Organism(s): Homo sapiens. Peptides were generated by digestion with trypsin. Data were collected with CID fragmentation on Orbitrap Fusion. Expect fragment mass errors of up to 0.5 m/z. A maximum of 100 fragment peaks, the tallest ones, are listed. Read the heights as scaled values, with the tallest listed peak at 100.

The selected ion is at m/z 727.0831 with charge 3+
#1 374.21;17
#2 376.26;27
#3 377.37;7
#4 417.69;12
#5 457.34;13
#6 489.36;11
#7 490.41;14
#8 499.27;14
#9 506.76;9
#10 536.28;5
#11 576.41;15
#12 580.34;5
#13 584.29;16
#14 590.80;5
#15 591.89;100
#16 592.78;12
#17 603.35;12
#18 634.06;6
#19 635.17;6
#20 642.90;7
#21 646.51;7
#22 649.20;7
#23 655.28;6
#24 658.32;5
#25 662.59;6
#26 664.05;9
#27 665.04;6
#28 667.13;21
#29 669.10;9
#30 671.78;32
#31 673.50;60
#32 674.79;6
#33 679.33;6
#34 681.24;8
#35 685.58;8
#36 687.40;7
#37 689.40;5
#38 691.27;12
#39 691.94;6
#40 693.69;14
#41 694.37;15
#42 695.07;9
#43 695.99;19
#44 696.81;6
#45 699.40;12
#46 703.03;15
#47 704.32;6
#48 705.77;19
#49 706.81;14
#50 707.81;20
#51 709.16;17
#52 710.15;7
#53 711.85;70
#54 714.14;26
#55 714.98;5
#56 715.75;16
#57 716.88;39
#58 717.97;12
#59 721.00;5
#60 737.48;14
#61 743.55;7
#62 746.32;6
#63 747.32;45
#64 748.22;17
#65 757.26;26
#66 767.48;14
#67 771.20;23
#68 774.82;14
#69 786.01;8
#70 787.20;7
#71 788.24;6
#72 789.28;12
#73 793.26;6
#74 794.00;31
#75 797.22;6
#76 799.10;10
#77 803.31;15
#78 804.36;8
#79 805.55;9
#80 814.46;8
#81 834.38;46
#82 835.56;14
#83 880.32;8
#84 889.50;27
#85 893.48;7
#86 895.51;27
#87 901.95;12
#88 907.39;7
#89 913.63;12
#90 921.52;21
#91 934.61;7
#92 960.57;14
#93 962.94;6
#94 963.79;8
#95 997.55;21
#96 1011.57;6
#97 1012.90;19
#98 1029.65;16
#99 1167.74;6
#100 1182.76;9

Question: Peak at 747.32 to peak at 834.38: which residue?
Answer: A difference of 87.06 is observed; it matches serine (S), residue mass 87.03.

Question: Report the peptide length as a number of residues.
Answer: Its length is 14 residues.

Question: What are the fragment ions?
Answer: {"y1 +K(+229.16)": 376.26, "y2 +C(+57.02)": 536.28, "y4 +PN": 747.32, "y5 +S": 834.38, "y6 +Y": 997.55, "y7 +K(+42.01)": 1167.74, "y7(2+)": 584.29, "y8(2+) +V": 634.06, "y11(2+) +PNV": 789.28, "y13(2+) +II": 901.95, "b2 +(+229.16)-FI": 490.41, "b3 +I": 603.35, "b5 +PN": 814.46, "b6 +V": 913.63, "b7(2+) +V": 506.76, "b8 +K(+42.01)": 1182.76, "b8(2+)": 591.89, "b9(2+) +Y": 673.50, "b10(2+) +S": 716.88, "b6-H2O": 895.51, "y4 M+1": 748.22, "y5 M+1": 835.56}

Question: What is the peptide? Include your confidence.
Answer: {"(+229.16)-FIIPNVVK(+42.01)YSPNC(+57.02)K(+229.16)": 0.99}

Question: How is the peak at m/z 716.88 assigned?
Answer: m/z 716.88 is identified as b10(2+), representing the first 10 residues (FIIPNVVKYS), charge 2+.

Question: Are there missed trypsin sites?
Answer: None were missed.

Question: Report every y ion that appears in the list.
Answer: y1, y2, y4, y5, y6, y7, y8, y11 and y13.

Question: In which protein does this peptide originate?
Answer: L-lactate dehydrogenase A chain (LDHA, P00338), residues 119 to 132.